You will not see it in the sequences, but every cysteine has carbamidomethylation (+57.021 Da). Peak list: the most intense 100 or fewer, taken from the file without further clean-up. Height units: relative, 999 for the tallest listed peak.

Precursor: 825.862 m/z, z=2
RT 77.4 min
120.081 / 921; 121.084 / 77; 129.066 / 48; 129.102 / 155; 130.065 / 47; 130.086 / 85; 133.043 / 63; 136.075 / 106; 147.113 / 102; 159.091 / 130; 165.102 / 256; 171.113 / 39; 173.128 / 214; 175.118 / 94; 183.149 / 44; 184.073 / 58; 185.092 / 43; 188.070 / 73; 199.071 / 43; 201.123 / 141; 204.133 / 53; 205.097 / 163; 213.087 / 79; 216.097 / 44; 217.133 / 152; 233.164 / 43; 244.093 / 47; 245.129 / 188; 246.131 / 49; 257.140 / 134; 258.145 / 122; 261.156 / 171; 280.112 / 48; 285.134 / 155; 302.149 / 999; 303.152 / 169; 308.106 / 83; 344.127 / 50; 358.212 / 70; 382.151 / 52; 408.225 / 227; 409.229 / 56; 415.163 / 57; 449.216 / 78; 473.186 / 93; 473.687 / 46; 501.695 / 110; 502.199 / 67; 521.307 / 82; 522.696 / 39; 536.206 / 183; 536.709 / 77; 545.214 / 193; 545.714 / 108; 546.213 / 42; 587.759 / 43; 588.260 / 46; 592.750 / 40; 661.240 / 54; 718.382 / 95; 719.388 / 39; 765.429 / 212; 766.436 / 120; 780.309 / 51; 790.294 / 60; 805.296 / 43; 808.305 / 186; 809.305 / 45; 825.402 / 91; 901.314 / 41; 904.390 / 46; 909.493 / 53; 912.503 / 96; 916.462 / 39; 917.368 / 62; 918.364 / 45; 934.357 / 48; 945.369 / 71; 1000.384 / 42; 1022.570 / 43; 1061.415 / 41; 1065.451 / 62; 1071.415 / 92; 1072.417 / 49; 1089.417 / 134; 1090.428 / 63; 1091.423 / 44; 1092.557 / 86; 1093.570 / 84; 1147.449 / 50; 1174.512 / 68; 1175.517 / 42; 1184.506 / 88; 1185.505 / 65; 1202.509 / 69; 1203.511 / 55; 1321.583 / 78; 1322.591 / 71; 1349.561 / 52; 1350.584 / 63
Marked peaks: 205.097 = y1 +W; 302.149 = y2 +P; 449.216 = y3 +F; 285.134 = b2 +HF; 661.240 = b5 +DCT; 808.305 = b6 +F; 945.369 = b7 +H; 473.186 = b7(2+); 501.695 = b8(2+) +G; 1089.417 = b9 +S; 545.214 = b9(2+); 1202.509 = b10 +I; 1349.561 = b11 +F; 382.151 = b3-H2O; 790.294 = b6-H2O; 1071.415 = b9-H2O; 536.206 = b9-H2O(2+); 1184.506 = b10-H2O; 592.750 = b10-H2O(2+); 257.140 = a2; 780.309 = a6; 917.368 = a7; 1174.512 = a10; 1321.583 = a11; 173.128 = int(SI-CO); 201.123 = int(SI); 217.133 = int(FP-CO); 245.129 = int(FP); 258.145 = int(GSI); 358.212 = int(IFP); 546.213 = int(CTFH); 120.081 = F immonium; 133.043 = C(cam) immonium; 159.091 = W immonium; 121.084 = F immonium 13C; 246.131 = int(FP) 13C; 303.152 = y2 13C; 473.687 = b7(2+) 13C; 502.199 = b8(2+) 13C; 536.709 = b9-H2O(2+) 13C; 545.714 = b9(2+) 13C; 809.305 = b6 13C; 918.364 = a7 13C; 1072.417 = b9-H2O 13C; 1090.428 = b9 13C; 1091.423 = b9 13C2; 1175.517 = a10 13C; 1185.505 = b10-H2O 13C; 1203.511 = b10 13C; 1322.591 = a11 13C
What it could be:
1. HFDCTFHGSIFPW - very strong
Modifications: only the fixed ones | Matched intensity: 63% | Bonds covered: 9 of 12 | Precursor neutral mass: 1649.709 Da | Specificity: one end was not made by the enzyme | Residues the ladder does not order: H1-F2, D3-T5

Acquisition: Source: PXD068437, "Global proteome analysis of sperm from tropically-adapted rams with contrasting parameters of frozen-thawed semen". The specimen is from Ovis aries. Recorded for this sample: strain: hair sheep. Proteins were digested with trypsin. The instrument was Q Exactive Plus.